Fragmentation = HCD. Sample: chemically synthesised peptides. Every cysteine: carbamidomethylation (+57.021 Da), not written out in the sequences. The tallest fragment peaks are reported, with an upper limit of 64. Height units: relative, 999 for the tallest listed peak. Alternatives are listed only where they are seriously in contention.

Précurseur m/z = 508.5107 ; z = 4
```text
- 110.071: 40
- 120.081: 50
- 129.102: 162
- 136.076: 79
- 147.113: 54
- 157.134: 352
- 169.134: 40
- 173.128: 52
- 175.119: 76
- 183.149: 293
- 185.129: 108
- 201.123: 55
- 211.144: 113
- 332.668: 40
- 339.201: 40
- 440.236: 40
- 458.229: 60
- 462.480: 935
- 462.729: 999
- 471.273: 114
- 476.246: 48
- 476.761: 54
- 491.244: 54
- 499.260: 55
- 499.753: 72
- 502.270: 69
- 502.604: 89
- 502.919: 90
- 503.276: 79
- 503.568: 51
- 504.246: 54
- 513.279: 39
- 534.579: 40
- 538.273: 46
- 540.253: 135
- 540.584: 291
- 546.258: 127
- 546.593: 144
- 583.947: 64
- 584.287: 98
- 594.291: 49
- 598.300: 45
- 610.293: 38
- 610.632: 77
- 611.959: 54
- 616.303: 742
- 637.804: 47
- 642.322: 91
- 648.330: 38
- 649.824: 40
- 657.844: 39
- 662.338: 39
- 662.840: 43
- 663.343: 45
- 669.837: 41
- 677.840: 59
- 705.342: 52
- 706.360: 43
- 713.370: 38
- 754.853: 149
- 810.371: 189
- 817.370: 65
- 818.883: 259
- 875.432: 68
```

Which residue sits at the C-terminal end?
R, that is, arginine.

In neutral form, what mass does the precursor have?
2030.014 Da, i.e. (m/z − 1.00728) × 4.

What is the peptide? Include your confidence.
ALPIQSFSHEKESHQHR - 0.99

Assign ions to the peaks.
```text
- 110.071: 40 immonium H
- 120.081: 50 immonium F
- 129.102: 162 unassigned
- 136.076: 79 unassigned
- 147.113: 54 unassigned
- 157.134: 352 a2
- 169.134: 40 unassigned
- 173.128: 52 unassigned
- 175.119: 76 y1
- 183.149: 293 unassigned
- 185.129: 108 b2
- 201.123: 55 unassigned
- 211.144: 113 unassigned
- 332.668: 40 y5++
- 339.201: 40 internal PIQ
- 440.236: 40 y3
- 458.229: 60 unassigned
- 462.480: 935 y15++++
- 462.729: 999 y15++++ isotope
- 471.273: 114 unassigned
- 476.246: 48 unassigned
- 476.761: 54 unassigned
- 491.244: 54 unassigned
- 499.260: 55 unassigned
- 499.753: 72 unassigned
- 502.270: 69 unassigned
- 502.604: 89 unassigned
- 502.919: 90 unassigned
- 503.276: 79 unassigned
- 503.568: 51 y12+++
- 504.246: 54 unassigned
- 513.279: 39 unassigned
- 534.579: 40 unassigned
- 538.273: 46 unassigned
- 540.253: 135 unassigned
- 540.584: 291 unassigned
- 546.258: 127 y13+++
- 546.593: 144 y13+++ isotope
- 583.947: 64 y14+++
- 584.287: 98 unassigned
- 594.291: 49 y9++
- 598.300: 45 unassigned
- 610.293: 38 unassigned
- 610.632: 77 unassigned
- 611.959: 54 unassigned
- 616.303: 742 y15+++
- 637.804: 47 y10++
- 642.322: 91 unassigned
- 648.330: 38 unassigned
- 649.824: 40 unassigned
- 657.844: 39 unassigned
- 662.338: 39 unassigned
- 662.840: 43 unassigned
- 663.343: 45 unassigned
- 669.837: 41 unassigned
- 677.840: 59 unassigned
- 705.342: 52 unassigned
- 706.360: 43 unassigned
- 713.370: 38 unassigned
- 754.853: 149 y12++
- 810.371: 189 y13-NH3++
- 817.370: 65 unassigned
- 818.883: 259 y13++
- 875.432: 68 y14++
```